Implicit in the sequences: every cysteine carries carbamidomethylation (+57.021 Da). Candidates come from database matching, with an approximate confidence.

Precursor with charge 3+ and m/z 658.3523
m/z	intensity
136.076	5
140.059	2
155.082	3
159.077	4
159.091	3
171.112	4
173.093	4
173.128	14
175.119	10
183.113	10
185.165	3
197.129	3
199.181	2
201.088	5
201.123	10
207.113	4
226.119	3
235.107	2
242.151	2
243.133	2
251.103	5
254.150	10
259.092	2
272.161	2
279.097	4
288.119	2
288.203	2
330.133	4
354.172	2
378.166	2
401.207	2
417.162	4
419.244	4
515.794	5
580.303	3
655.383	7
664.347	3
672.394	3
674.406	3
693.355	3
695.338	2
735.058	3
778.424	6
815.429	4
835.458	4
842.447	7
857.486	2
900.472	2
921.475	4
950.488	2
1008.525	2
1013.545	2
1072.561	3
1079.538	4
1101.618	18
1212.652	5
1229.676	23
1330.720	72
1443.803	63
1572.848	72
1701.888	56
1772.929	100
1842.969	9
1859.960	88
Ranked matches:
1. LSAEELTQALNEVRPFR | 99%
Modifications: none | Theoretical neutral mass: 1972.0378 Da | Precursor error: -1.4 ppm | Intensity explained: 84% | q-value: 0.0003 | From protein: tRNA/tmRNA (uracil-C(5))-methyltransferase (trmA, Q9HV78) | Location: 262-278 | Observed mass: 1972.035 Da
Assigned peaks: internal SA = 159.077, internal AE-CO = 173.093, a2 = 173.128, y1 = 175.119, b2-H2O = 183.113, internal AE = 201.088, b2 = 201.123, internal EL = 243.133, b3-H2O = 254.150, internal EE = 259.092, b3 = 272.161, internal SAE = 288.119, b4 = 401.207, internal SAEE = 417.162, y3 = 419.244, y8^2+ = 515.794, y5 = 674.406, y14-H2O^2+ = 842.447, y7-NH3 = 900.472, y16-H2O^2+ = 921.475, y8-NH3 = 1013.545, y9 = 1101.618, y10-NH3 = 1212.652, y10 = 1229.676, y11 = 1330.720, y12 = 1443.803, y13 = 1572.848, y14 = 1701.888, y15 = 1772.929, y16 = 1859.960

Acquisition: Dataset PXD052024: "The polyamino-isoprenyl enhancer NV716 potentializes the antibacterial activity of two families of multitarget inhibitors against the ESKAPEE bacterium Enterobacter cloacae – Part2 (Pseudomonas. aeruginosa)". Sample organism: Pseudomonas aeruginosa BWHPSA046. Target proteins of the cyclophostin/cyclipostin analog inhibitor probe CyC32yne were captured from a total lysate of Pseudomonas aeruginosa PAO1 by click-chemistry activity-based protein profiling. Probe-treated lysate was compared with a DMSO control lysate by label-free proteomics. Digestion: trypsin. Acquisition instrument: Q Exactive Plus. Multiply charged fragments may be listed at their singly charged m/z, since the data were charge-deconvoluted.